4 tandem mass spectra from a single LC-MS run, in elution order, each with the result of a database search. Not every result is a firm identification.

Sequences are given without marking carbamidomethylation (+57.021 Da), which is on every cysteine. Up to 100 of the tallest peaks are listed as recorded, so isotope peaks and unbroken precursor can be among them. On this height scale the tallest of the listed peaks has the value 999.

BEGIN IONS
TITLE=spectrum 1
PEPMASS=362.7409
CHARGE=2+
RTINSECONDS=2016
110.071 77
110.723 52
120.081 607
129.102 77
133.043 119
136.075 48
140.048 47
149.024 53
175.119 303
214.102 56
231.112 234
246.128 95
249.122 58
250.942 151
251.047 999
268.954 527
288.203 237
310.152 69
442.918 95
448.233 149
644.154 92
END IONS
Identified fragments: no assignments
Ranking: no reliable match

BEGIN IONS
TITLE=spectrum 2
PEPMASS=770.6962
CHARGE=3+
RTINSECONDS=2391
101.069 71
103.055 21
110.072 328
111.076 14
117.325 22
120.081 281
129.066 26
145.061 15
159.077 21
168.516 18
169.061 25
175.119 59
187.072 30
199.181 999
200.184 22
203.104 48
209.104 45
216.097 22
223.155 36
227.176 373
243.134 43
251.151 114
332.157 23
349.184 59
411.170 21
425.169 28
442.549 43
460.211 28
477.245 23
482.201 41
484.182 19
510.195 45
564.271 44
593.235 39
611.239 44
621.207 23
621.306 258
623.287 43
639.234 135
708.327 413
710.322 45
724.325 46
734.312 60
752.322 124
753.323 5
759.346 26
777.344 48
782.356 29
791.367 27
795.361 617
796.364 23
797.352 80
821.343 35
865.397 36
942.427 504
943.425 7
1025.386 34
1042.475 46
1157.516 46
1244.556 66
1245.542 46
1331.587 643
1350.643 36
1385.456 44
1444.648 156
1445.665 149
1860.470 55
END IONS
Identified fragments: no assignments
Ranking: not identified
Several fragments fit a peptide of similar m/z: LLEGEDAHLSSSQFSSGSQSSR [z=3] - y1 175.119, b2 227.176, y3 349.184, y4 477.245, y5 564.271, y7 708.327, y8 795.361, y9 942.427, y11 1157.516, y12 1244.556, y13 1331.587

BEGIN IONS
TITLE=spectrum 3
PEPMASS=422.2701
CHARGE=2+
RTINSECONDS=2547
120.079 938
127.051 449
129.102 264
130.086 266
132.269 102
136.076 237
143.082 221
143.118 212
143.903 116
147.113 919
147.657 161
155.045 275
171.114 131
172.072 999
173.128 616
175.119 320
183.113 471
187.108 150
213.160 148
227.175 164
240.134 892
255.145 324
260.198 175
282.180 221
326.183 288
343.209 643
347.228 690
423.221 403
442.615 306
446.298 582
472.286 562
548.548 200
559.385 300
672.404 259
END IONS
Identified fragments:
mz,ion
147.113,y1
260.198,y2
347.228,y3
446.298,y4
559.385,y5
172.072,b2
129.102,y1-H2O
130.086,y1-NH3
155.045,b2-NH3
Ranking:
1. GNILVSIK (confidence 0.95)
Share of listed intensity explained: 34% | Cleavages seen: 6 of 7 | Protein: Multidrug export protein MepA (HMPREF9195_01207, A0AA87NT53) | Residues: 224-231

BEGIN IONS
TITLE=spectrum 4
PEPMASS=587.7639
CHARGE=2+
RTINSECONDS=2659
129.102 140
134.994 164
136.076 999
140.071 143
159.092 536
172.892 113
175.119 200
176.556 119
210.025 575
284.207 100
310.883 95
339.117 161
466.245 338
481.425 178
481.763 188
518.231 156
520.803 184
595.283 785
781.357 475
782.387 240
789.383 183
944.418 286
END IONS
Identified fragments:
mz,ion
175.119,y1
466.245,y3
595.283,y4
781.357,y5
944.418,y6
136.076,immonium Y
159.092,immonium W
Ranking:
1. ETYWEQYR (confidence 0.95)
Share of listed intensity explained: 57% | Cleavages seen: 5 of 7 | Protein: Uncharacterized protein (HMPREF9195_00941, A0AA87TGS7) | Residues: 266-273

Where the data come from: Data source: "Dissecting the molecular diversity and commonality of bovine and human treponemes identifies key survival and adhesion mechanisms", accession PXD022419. Experimental condition: material: cell pellet. The protein sample was treated with trypsin for digestion. The mass spectrometer used for acquisition was Q Exactive.